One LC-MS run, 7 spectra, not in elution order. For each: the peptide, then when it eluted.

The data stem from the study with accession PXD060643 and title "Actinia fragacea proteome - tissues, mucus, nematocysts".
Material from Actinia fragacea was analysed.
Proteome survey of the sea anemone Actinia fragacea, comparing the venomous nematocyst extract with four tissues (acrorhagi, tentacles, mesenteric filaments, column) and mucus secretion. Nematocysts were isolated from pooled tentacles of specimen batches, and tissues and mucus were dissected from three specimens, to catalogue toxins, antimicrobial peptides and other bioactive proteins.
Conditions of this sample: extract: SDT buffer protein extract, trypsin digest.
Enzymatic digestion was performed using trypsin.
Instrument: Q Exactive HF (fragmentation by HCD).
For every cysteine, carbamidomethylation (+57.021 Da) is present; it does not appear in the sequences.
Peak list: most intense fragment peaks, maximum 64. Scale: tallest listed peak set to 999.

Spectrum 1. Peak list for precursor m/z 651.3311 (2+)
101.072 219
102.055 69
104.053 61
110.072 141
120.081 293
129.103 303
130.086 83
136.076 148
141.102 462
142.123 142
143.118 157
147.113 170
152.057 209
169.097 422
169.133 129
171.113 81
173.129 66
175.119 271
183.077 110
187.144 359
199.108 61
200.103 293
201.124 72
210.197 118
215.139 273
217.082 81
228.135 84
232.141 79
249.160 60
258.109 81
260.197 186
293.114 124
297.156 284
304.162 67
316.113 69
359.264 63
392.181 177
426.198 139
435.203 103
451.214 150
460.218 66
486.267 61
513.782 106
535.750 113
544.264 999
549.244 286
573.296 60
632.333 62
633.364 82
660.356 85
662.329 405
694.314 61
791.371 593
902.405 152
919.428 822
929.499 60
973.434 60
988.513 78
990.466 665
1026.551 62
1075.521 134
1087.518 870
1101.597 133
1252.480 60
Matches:
1. LTPAQELNMER 99%
Fragment annotation: [(101.072, "imm(Q)"), (102.055, "imm(E)"), (104.053, "imm(M)"), (141.102, "internal PA-CO"), (169.097, "internal PA"), (171.113, "internal TP-CO"), (175.119, "y1"), (187.144, "a2"), (199.108, "internal TP"), (200.103, "internal AQ"), (215.139, "b2"), (228.135, "internal LN"), (258.109, "internal QE"), (297.156, "internal PAQ"), (304.162, "y2"), (426.198, "internal PAQE"), (435.203, "y3"), (451.214, "y7-H2O^2"), (460.218, "y7^2"), (535.750, "y9-NH3^2"), (544.264, "y9^2"), (549.244, "y4"), (662.329, "y5"), (791.371, "y6"), (902.405, "y7-NH3"), (919.428, "y7"), (973.434, "y8-NH3"), (990.466, "y8"), (1087.518, "y9")]
Retention time: 35.7 min

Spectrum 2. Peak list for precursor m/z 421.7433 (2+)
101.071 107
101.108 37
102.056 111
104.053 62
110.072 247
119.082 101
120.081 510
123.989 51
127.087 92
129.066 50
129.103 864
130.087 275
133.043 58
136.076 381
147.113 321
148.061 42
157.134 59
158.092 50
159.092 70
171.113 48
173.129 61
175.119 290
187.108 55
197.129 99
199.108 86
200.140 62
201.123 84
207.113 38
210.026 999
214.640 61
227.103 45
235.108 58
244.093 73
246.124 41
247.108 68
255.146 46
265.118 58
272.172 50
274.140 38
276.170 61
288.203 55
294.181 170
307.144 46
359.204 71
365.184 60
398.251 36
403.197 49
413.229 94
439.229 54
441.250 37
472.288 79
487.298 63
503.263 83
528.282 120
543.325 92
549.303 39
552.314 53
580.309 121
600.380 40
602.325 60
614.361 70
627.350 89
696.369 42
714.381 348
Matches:
1. KSVSFFK 99%
Fragment annotation: [(101.108, "a1"), (120.081, "imm(F)"), (129.103, "y1-H2O"), (130.087, "y1-NH3"), (147.113, "y1"), (199.108, "b2-NH3"), (274.140, "internal SVS"), (276.170, "y2-H2O"), (294.181, "y2"), (413.229, "prec-NH3^2"), (441.250, "y3"), (528.282, "y4"), (549.303, "b5"), (627.350, "y5"), (696.369, "b6"), (714.381, "y6")]
Retention time: 18.8 min

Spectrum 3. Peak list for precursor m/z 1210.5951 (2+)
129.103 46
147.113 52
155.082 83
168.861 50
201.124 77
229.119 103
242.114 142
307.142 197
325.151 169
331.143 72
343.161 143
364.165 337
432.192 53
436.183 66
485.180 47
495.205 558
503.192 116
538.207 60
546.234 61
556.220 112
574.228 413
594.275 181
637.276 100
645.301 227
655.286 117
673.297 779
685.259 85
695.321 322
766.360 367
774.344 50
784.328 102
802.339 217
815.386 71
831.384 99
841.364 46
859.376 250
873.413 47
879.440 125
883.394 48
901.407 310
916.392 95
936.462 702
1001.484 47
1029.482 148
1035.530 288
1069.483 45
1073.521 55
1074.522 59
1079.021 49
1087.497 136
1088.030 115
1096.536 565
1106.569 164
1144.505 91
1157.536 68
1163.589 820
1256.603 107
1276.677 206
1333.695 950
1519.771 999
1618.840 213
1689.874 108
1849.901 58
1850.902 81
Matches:
1. VEPGSTCAVWGLGAVGLATVMGCK 99%
Fragment annotation: [(129.103, "y1-H2O"), (147.113, "y1"), (155.082, "internal PG"), (201.124, "a2"), (229.119, "b2"), (242.114, "internal PGS"), (307.142, "y2"), (331.143, "internal CAV"), (343.161, "internal PGST"), (364.165, "y3"), (432.192, "internal TCAV"), (495.205, "y4"), (503.192, "internal PGSTC"), (574.228, "internal PGSTCA"), (594.275, "y5"), (695.321, "y6"), (766.360, "y7"), (774.344, "a8"), (784.328, "b8-H2O"), (802.339, "b8"), (873.413, "a9"), (879.440, "y8"), (883.394, "b9-H2O"), (901.407, "b9"), (936.462, "y9"), (1035.530, "y10"), (1069.483, "b10-H2O"), (1087.497, "b10"), (1088.030, "y22-NH3^2"), (1096.536, "y22^2"), (1106.569, "y11"), (1144.505, "b11"), (1163.589, "y12"), (1276.677, "y13"), (1333.695, "y14"), (1519.771, "y15"), (1618.840, "y16"), (1689.874, "y17"), (1849.901, "y18"), (1850.902, "y18 isotope")]
Retention time: 75.7 min

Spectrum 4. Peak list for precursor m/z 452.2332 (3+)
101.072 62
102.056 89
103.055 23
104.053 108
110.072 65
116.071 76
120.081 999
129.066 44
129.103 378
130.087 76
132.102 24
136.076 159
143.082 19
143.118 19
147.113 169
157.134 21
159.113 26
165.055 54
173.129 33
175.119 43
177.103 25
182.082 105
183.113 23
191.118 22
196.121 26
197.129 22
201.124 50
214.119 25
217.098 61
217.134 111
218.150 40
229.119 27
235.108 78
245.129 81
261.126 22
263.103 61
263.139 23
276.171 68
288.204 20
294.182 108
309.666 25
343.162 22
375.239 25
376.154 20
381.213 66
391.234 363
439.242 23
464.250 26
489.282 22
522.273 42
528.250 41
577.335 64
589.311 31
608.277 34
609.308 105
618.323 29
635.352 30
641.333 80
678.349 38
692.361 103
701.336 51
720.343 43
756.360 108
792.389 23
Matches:
1. FKVNEQSMPFK 99%
Fragment annotation: [(101.072, "imm(Q)"), (102.056, "imm(E)"), (104.053, "imm(M)"), (120.081, "imm(F)"), (129.103, "y1-H2O"), (130.087, "y1-NH3"), (147.113, "y1"), (196.121, "y3^2"), (214.119, "internal VN"), (217.134, "internal PF-CO"), (245.129, "internal PF"), (276.171, "b2"), (294.182, "y2"), (309.666, "b5^2"), (343.162, "internal VNE"), (375.239, "b3"), (391.234, "y3"), (489.282, "b4"), (522.273, "y4"), (609.308, "y5"), (618.323, "b5"), (720.343, "y6-NH3")]
Retention time: 34.9 min

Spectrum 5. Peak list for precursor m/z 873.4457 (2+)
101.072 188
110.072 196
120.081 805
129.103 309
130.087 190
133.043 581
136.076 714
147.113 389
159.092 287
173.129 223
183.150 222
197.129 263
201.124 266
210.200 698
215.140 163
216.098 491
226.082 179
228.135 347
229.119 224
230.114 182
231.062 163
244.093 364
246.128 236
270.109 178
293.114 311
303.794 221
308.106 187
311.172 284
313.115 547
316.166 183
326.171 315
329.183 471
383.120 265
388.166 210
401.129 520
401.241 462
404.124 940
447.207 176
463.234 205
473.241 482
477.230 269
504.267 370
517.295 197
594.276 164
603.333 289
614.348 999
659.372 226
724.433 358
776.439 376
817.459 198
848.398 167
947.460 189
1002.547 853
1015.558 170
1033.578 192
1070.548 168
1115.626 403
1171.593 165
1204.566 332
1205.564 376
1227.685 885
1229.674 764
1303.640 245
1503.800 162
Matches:
1. NECLNLGQTIVDLEK 99%
Fragment annotation: [(101.072, "imm(Q)"), (129.103, "y1-H2O"), (130.087, "y1-NH3"), (133.043, "imm(C(cam))"), (147.113, "y1"), (216.098, "a2"), (226.082, "b2-H2O"), (244.093, "b2"), (388.166, "internal CLN"), (404.124, "b3"), (504.267, "y4"), (603.333, "y5"), (817.459, "y7"), (1002.547, "y9"), (1115.626, "y10"), (1229.674, "y11")]
Retention time: 65.1 min

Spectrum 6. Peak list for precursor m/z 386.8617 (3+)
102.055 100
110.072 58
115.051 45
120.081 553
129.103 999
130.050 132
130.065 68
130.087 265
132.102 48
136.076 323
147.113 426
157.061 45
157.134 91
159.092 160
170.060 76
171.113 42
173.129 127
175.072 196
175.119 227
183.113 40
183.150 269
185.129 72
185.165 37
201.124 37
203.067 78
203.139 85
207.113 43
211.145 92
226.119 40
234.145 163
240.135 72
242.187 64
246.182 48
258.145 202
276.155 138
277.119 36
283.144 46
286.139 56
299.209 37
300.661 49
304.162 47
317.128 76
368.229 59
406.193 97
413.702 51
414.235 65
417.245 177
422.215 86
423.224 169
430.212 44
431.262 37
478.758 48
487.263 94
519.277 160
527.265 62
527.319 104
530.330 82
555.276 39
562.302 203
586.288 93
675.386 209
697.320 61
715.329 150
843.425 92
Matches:
1. DSLKEYFEK 99%
Fragment annotation: [(102.055, "imm(E)"), (120.081, "imm(F)"), (129.103, "y1-H2O"), (130.087, "y1-NH3"), (136.076, "imm(Y)"), (147.113, "y1"), (175.072, "a2"), (203.067, "b2"), (258.145, "y2-H2O"), (276.155, "y2"), (406.193, "y3-NH3"), (413.702, "y6-NH3^2"), (422.215, "y6^2"), (423.224, "y3"), (478.758, "y7^2"), (555.276, "b5-H2O"), (586.288, "y4"), (697.320, "y5-H2O"), (715.329, "y5"), (843.425, "y6")]
Looks chimeric with: KAVDLLLGDSK [z=3] - y2 234.145, b3 299.209, b4 414.235, y5 519.277, b5 527.319
Retention time: 33.6 min

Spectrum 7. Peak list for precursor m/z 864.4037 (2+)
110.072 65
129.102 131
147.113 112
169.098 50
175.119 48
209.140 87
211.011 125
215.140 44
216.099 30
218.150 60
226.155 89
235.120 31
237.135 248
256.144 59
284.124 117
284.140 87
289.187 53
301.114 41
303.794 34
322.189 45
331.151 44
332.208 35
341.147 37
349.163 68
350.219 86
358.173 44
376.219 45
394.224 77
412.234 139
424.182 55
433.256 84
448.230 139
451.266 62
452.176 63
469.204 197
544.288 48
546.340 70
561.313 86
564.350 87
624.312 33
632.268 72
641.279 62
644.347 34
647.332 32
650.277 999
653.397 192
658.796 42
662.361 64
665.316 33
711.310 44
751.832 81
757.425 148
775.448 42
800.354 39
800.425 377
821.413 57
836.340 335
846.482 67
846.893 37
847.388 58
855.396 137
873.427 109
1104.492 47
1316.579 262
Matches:
1. KPWPDCAPEEAASAAK 90%
Fragment annotation: [(129.102, "y1-H2O"), (147.113, "y1"), (218.150, "y2"), (226.155, "b2"), (289.187, "y3"), (376.219, "y4"), (394.224, "b3-H2O"), (412.234, "b3"), (624.312, "b5"), (632.268, "b11-H2O^2"), (641.279, "b11^2"), (647.332, "y7"), (650.277, "y13-NH3^2"), (658.796, "y13^2"), (711.310, "b13-H2O^2"), (751.832, "y14^2"), (800.354, "y15^2"), (855.396, "b7"), (873.427, "y9"), (1104.492, "y11"), (1316.579, "y13")]
Retention time: 29.8 min